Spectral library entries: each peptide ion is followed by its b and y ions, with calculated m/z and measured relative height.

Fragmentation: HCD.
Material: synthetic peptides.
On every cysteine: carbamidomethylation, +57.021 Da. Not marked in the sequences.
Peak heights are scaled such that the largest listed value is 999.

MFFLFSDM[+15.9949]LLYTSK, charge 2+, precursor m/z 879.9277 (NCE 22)
147.113:36 y(1)
234.145:200 y(2)
279.116:509 b(2)
335.193:509 y(3)
426.185:999 b(3)
498.256:654 y(4)
539.269:436 b(4)
610.797:73 y(10)++
611.340:164 y(5)
667.339:73 y(11)++
686.337:236 b(5)
724.424:73 y(6)
740.873:381 y(12)++
773.369:54 b(6)
814.407:91 y(13)++
986.486:200 y(8)
1035.431:36 b(8)
1073.518:836 y(9)
1148.516:109 b(9)
1220.587:999 y(10)
1261.600:200 b(10)
1333.671:327 y(11)
1424.663:109 b(11)
1480.739:164 y(12)
1525.711:18 b(12)

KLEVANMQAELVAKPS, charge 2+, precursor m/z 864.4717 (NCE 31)
203.103:999 y(2)
242.186:58 b(2)
331.198:290 y(3)
371.229:58 b(3)
402.235:145 y(4)
457.742:43 b(8)++
470.297:72 b(4)
493.260:116 b(9)++
541.334:116 b(5)
557.782:203 b(10)++
629.827:43 y(12)++
655.377:72 b(6)
786.418:130 b(7)
914.476:101 b(8)
985.514:130 b(9)
1114.556:376 b(10)
1187.609:58 y(11)
1227.640:347 b(11)
1258.646:87 y(12)
1326.709:319 b(12)
1357.714:58 y(13)
1397.746:290 b(13)

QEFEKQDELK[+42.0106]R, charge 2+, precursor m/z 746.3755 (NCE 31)
175.119:559 y(1)
258.108:260 b(2)
345.224:100 y(2)
405.177:130 b(3)
458.309:190 y(3)
479.769:320 y(7)++
534.219:40 b(4)
544.291:90 y(8)++
587.351:380 y(4)
617.825:440 y(9)++
662.314:30 b(5)
682.346:160 y(10)++
702.378:699 y(5)
830.437:999 y(6)
958.532:739 y(7)
1087.574:420 y(8)
1234.643:599 y(9)

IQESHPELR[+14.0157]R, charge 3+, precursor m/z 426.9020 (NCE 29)
175.119:120 y(1)
229.664:100 y(3)++
242.150:90 b(2)
342.711:200 y(5)++
411.241:70 y(6)++
454.757:280 y(7)++
458.320:50 y(3)
519.278:969 y(8)++
583.307:999 y(9)++
684.415:120 y(5)

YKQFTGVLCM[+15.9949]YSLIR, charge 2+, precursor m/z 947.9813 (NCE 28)
175.119:390 y(1)
288.203:110 y(2)
292.166:999 b(2)
401.287:80 y(3)
420.224:999 b(3)
488.319:170 y(4)
567.293:360 b(4)
651.382:150 y(5)
664.839:50 y(11)++
668.340:270 b(5)
725.362:80 b(6)
798.418:100 y(6)
802.402:200 y(13)++
804.383:50 b(13)++
824.430:350 b(7)
866.450:310 y(14)++
937.514:230 b(8)
958.448:629 y(7)
1071.533:819 y(8)
1097.545:90 b(9)
1170.601:190 y(9)
1227.622:909 y(10)
1328.670:819 y(11)
1407.644:40 b(11)
1475.739:719 y(12)
1603.797:500 y(13)
1720.844:60 b(14)

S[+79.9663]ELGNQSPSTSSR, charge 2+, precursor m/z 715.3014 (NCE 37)
175.119:70 y(1)
262.151:50 y(2)
297.048:120 b(2)
317.661:20 y(6)++
349.183:110 y(3)
410.132:80 b(3)
450.231:60 y(4)
537.263:70 y(5)
634.315:999 y(6)
721.348:699 y(7)
849.406:290 y(8)
963.449:240 y(9)
1020.470:899 y(10)
1133.555:50 y(11)

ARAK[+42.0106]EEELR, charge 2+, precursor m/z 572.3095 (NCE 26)
175.119:210 y(1)
228.146:20 b(2)
288.203:919 y(2)
417.246:110 y(3)
469.288:30 b(4)
546.288:110 y(4)
598.331:130 b(5)
675.331:60 y(5)
727.373:120 b(6)
845.436:30 y(6)
856.416:999 b(7)
916.473:180 y(7)
969.500:230 b(8)

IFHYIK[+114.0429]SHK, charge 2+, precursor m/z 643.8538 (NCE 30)
147.113:70 y(1)
261.160:40 b(2)
284.172:40 y(2)
371.204:90 y(3)
398.219:310 b(3)
513.778:999 y(7)++
561.282:70 b(4)
570.801:60 b(8)++
587.312:250 y(8)++
613.342:130 y(4)
726.426:260 y(5)
889.489:480 y(6)
1026.548:230 y(7)

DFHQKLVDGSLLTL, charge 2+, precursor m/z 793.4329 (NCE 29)
132.102:90 y(1)
233.150:999 y(2)
263.103:20 b(2)
346.234:120 y(3)
400.162:340 b(3)
434.737:30 b(7)++
459.318:10 y(4)
492.251:70 b(8)++
520.762:50 b(9)++
528.220:310 b(4)
564.278:410 b(10)++
620.820:619 b(11)++
656.315:140 b(5)
677.362:240 b(12)++
727.886:190 b(13)++
735.919:20 y(13)++
769.399:210 b(6)
868.468:260 b(7)
983.495:160 b(8)
1040.516:50 b(9)
1058.646:30 y(10)
1127.548:140 b(10)
1186.704:20 y(11)
1240.632:170 b(11)
1353.716:100 b(12)

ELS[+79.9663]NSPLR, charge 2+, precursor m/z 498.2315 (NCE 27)
175.119:410 y(1)
243.134:100 b(2)
288.203:140 y(2)
385.256:999 y(3)
433.710:30 y(7)++
472.288:679 y(4)
586.331:180 y(5)
753.329:340 y(6)

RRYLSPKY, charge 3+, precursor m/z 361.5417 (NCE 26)
182.081:320 y(1)
295.182:20 b(4)++
310.176:10 y(2)
338.698:300 b(5)++
387.224:40 b(6)++
407.229:10 y(3)
451.272:999 b(7)++

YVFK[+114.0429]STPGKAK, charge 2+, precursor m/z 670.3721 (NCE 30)
147.113:100 y(1)
218.150:210 y(2)
263.139:470 b(2)
346.245:30 y(3)
403.266:50 y(4)
410.207:60 b(3)
465.772:110 y(8)++
500.319:589 y(5)
539.306:999 y(9)++
588.840:140 y(10)++
597.319:20 b(10)++
601.367:200 y(6)
652.345:130 b(4)
688.399:719 y(7)
739.377:30 b(5)
840.425:60 b(6)
930.537:330 y(8)
1077.605:599 y(9)
1122.594:20 b(9)
1176.674:20 y(10)
1193.631:20 b(10)

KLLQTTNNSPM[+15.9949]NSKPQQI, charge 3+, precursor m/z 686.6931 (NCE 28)
132.102:60 y(1)
242.186:40 b(2)
260.160:90 y(2)
355.270:80 b(3)
457.259:90 b(8)++
483.329:60 b(4)
485.272:230 y(4)
500.775:200 b(9)++
529.769:999 y(9)++
573.285:80 y(10)++
584.377:40 b(5)
613.367:70 y(5)
630.306:10 y(11)++
685.424:50 b(6)
700.399:70 y(6)
723.356:30 b(13)++
814.442:150 y(7)
899.959:60 b(16)++
913.510:170 b(8)
961.477:70 y(8)
963.989:40 b(17)++
1000.542:310 b(9)
1058.530:290 y(9)
1145.562:20 y(10)

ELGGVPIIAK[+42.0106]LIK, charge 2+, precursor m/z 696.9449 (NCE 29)
243.134:30 b(2)
357.177:80 b(4)
456.245:90 b(5)
469.326:210 y(8)++
614.424:30 y(5)
727.508:60 y(6)
840.592:20 y(7)
937.644:999 y(8)
1093.734:30 y(10)
1150.756:120 y(11)